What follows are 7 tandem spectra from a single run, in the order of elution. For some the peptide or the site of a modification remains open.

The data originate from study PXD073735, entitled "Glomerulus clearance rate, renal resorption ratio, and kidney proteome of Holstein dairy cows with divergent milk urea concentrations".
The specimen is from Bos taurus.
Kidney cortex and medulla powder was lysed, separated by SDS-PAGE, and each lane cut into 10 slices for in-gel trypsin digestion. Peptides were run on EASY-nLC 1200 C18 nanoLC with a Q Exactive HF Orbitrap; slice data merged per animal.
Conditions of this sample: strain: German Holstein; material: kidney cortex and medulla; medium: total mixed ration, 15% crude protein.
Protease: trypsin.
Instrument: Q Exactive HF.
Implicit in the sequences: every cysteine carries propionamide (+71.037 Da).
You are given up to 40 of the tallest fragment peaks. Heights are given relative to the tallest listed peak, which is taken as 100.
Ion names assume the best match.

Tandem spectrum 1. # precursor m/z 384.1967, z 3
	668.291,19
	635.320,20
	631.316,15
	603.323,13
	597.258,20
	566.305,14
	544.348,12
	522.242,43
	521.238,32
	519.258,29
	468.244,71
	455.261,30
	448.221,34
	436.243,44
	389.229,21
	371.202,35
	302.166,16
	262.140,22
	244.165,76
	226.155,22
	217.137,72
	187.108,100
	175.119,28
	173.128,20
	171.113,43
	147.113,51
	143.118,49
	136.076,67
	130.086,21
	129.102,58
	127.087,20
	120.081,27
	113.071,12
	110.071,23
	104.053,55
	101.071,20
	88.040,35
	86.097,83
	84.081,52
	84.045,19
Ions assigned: [(147.11, "y1 +K"), (244.17, "y2 +P"), (448.22, "y4 +GM[+15.9949]"), (519.26, "y5 +A"), (468.24, "y8^2 +RPY"), (371.20, "b3 +DVR"), (631.32, "b5 +PY"), (129.10, "y1-H2O"), (130.09, "y1-NH3"), (226.16, "y2-H2O"), (455.26, "y5-CH4SO"), (436.24, "y8-CH4SO^2"), (88.04, "a1"), (187.11, "a2"), (603.32, "a5"), (84.08, "imm K-NH3"), (104.05, "imm M"), (136.08, "imm Y")]
Sequence: DVRPYAGM[+15.9949]PK isolated at M+1 (confident)
Modifications: oxidation on M8

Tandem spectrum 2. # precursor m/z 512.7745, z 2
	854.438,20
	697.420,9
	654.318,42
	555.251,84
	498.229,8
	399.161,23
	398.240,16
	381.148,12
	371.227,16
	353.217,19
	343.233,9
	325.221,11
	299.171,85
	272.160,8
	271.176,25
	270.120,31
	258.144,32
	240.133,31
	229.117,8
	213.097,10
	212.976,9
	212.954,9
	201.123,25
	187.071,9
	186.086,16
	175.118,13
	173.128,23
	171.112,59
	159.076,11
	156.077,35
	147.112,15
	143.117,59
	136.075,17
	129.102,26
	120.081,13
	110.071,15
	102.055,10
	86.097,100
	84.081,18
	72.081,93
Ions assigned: [(156.08, "y1 +H"), (213.10, "y2 +G"), (270.12, "y3 +G"), (399.16, "y4 +E"), (498.23, "y5 +V"), (555.25, "y6 +G"), (654.32, "y7 +V"), (854.44, "y9 +SL"), (171.11, "b2 +VA"), (258.14, "b3 +S"), (371.23, "b4 +L"), (381.15, "y4-H2O"), (240.13, "b3-H2O"), (353.22, "b4-H2O"), (143.12, "a2"), (343.23, "a4"), (159.08, "internal-AS"), (173.13, "internal-SL-CO"), (187.07, "internal-EG"), (201.12, "internal-SL"), (229.12, "internal-VE"), (272.16, "internal-ASL"), (72.08, "imm V"), (86.10, "imm L/I"), (102.06, "imm E"), (110.07, "imm H")]
Sequence: VASLVGVEGGH (confident)
Modifications: none

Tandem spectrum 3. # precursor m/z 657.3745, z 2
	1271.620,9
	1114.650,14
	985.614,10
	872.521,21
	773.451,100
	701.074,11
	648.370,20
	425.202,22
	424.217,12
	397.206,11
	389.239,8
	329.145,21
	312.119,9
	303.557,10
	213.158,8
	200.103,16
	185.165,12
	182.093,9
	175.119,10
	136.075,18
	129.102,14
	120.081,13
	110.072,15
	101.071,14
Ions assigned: [(175.12, "y1 +R"), (773.45, "y7"), (872.52, "y8 +V"), (985.61, "y9 +I"), (1114.65, "y10 +E"), (200.10, "b2 +QA"), (329.15, "b3 +E"), (182.09, "b2-H2O"), (312.12, "b3-NH3"), (424.22, "b4-H2O"), (425.20, "b4-NH3"), (101.07, "a1"), (648.37, "parent-H2O^2"), (185.17, "internal-IV-CO"), (213.16, "internal-IV")]
Sequence: QAEIVPVTTTVR (probable)
Modifications: none

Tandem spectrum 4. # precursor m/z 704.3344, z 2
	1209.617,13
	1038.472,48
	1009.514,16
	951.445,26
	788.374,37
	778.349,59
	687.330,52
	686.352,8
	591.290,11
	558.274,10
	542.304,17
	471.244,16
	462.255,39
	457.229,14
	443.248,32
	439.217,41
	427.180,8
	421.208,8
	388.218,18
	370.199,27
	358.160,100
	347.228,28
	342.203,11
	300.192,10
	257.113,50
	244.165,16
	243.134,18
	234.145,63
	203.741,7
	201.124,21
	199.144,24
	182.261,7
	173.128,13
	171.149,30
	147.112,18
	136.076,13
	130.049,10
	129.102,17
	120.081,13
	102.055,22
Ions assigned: [(147.11, "y1 +K"), (244.17, "y2 +P"), (388.22, "y4 +GS"), (687.33, "y7 +PSD"), (788.37, "y8 +T"), (951.45, "y9 +Y"), (1038.47, "y10 +S"), (257.11, "b2 +[+27.9949]-VE"), (370.20, "b3 +I"), (457.23, "b4 +S"), (129.10, "y1-H2O"), (439.22, "b4-H2O"), (342.20, "a3"), (102.06, "imm E"), (136.08, "imm Y")]
Sequence: [+27.9949]-VEISYTPSDGSPK (probable)
Modifications: formylation on the N-terminus

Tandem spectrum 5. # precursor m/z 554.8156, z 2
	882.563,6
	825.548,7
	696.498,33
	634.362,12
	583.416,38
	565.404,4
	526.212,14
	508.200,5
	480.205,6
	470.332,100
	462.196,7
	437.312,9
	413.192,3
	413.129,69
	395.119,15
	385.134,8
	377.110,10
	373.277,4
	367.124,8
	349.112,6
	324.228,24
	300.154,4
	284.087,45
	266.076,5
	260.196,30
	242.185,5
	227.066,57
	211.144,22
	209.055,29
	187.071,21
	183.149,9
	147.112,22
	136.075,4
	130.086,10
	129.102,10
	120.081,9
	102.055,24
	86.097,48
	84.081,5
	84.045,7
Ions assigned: [(147.11, "y1 +K"), (260.20, "y2 +L"), (373.28, "y3 +I"), (470.33, "y4 +P"), (583.42, "y5 +L"), (696.50, "y6 +L"), (825.55, "y7 +E"), (882.56, "y8 +G"), (227.07, "b2 +EN[-17.0265]"), (284.09, "b3 +G"), (413.13, "b4 +E"), (526.21, "b5 +L"), (129.10, "y1-H2O"), (130.09, "y1-NH3"), (242.19, "y2-H2O"), (209.06, "b2-H2O"), (266.08, "b3-H2O"), (395.12, "b4-H2O"), (508.20, "b5-H2O"), (102.06, "a1"), (385.13, "a4"), (183.15, "internal-LP-CO"), (187.07, "internal-GE"), (211.14, "internal-LP"), (300.15, "internal-GEL"), (324.23, "internal-LLP"), (437.31, "internal-LLPI"), (84.05, "imm E-H2O"), (84.08, "imm K-NH3"), (86.10, "imm L/I")]
Sequence: EN[-17.0265]GELLPILK (likely)

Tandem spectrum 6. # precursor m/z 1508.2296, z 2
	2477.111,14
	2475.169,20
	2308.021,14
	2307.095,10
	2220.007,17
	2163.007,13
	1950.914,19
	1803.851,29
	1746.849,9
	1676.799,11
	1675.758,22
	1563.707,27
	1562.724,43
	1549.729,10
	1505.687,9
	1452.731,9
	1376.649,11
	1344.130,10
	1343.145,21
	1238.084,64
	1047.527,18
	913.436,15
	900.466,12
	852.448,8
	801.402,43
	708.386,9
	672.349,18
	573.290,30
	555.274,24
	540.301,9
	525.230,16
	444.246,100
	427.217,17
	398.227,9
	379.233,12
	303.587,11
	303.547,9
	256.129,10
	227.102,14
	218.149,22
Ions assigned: [(218.15, "y2 +AK"), (444.25, "y4 +PE"), (573.29, "y5 +E"), (672.35, "y6 +V"), (801.40, "y7 +E"), (900.47, "y8 +V"), (1047.53, "y9 +F"), (1376.65, "y12 +EAE"), (1505.69, "y13 +E"), (1562.72, "y14 +G"), (1746.85, "y16 +AL"), (1803.85, "y17 +G"), (1950.91, "y18 +F"), (2163.01, "y20 +PD"), (2220.01, "y21 +G"), (2307.10, "y22 +S"), (2475.17, "y24 +PA"), (1238.08, "y24^2"), (1343.15, "y26^2 +PL"), (427.22, "b4"), (540.30, "b5 +L"), (708.39, "b7 +PA"), (852.45, "b9 +SG"), (1452.73, "b15"), (555.27, "y5-H2O"), (227.10, "internal-EP"), (256.13, "internal-PAS"), (379.23, "internal-PLPA"), (525.23, "internal-PASGPD")]
Sequence: SLEPLPASGPDFGALGEEAEFVEVEPEAK isolated at M+1 (confident)
Modifications: none

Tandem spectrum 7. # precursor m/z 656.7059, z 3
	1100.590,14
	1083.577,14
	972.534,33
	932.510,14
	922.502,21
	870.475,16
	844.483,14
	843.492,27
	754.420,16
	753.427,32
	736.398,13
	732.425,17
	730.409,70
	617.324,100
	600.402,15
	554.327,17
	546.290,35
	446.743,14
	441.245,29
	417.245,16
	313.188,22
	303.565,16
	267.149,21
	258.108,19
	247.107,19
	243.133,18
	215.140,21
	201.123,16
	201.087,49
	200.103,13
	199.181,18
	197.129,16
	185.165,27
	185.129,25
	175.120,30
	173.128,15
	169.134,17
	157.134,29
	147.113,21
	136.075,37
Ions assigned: [(175.12, "y1 +R"), (417.25, "y3 +LE"), (546.29, "y4 +E"), (617.32, "y5 +A"), (730.41, "y6 +I"), (843.49, "y7 +L"), (972.53, "y8 +E"), (1100.59, "y9 +Q"), (185.13, "b2 +LA"), (313.19, "b3 +Q"), (441.25, "b4 +Q"), (554.33, "b5 +I"), (753.43, "b7 +QA"), (1083.58, "y9-NH3"), (754.42, "y13-H2O^2"), (736.40, "b7-NH3"), (157.13, "a2"), (200.10, "internal-AQ"), (201.09, "internal-AE"), (215.14, "internal-EL-CO"), (243.13, "internal-EL"), (258.11, "internal-QE")]
Sequence: LAQQIQALQELIAELER isolated at M+2 (confident)
Modifications: none